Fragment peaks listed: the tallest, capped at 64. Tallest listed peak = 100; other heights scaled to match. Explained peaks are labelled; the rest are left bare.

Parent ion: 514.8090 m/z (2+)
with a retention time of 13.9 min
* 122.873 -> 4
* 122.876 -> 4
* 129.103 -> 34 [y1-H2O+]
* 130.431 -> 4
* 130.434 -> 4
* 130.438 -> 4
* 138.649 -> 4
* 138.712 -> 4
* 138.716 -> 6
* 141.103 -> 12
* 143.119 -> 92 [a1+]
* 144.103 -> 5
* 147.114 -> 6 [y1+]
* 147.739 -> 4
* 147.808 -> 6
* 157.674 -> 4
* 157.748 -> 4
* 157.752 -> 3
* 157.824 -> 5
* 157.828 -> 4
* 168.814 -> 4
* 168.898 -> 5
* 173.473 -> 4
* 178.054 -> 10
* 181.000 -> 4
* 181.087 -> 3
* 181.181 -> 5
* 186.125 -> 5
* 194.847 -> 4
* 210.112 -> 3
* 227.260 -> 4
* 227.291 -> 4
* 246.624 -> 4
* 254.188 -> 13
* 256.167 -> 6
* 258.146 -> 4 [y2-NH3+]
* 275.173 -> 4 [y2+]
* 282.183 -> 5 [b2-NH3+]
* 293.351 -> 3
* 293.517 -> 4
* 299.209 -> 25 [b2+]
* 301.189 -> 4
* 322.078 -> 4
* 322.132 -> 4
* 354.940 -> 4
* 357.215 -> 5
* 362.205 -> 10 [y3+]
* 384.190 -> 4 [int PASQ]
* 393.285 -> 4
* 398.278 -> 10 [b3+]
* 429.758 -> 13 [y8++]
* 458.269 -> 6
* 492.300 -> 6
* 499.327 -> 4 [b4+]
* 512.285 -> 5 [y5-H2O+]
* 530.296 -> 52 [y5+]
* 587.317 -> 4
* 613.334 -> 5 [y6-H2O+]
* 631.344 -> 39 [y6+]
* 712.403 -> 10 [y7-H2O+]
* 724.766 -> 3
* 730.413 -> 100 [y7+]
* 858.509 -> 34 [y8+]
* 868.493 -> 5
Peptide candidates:
1. (+57.02)-IKVTPASQK: good
Modifications: carbamidomethylation on the N-terminus
Chemical formula: C45H81N13O14
Theoretical neutral mass: 1027.6026 Da
Precursor error: +0.8 ppm
Explained intensity: 68%
Cleavages seen: 7 of 8
Protein: S-layer protein (KsCSTR_09970, A0A6G7GLF5)
Position in protein: 1514-1522
Species: Kuenenia stuttgartiensis
Neutral mass: 1027.603 Da

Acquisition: The sample analysed here came from Candidatus Kuenenia stuttgartensis. Conditions of this sample: run type: fraction series; strain: CSTR1; material: cell extract; extract: size exclusion fraction F4 (0.5 mL); fraction: F4. Digestion of the proteins employed trypsin. Note that the data were acquired on Orbitrap Fusion with HCD fragmentation.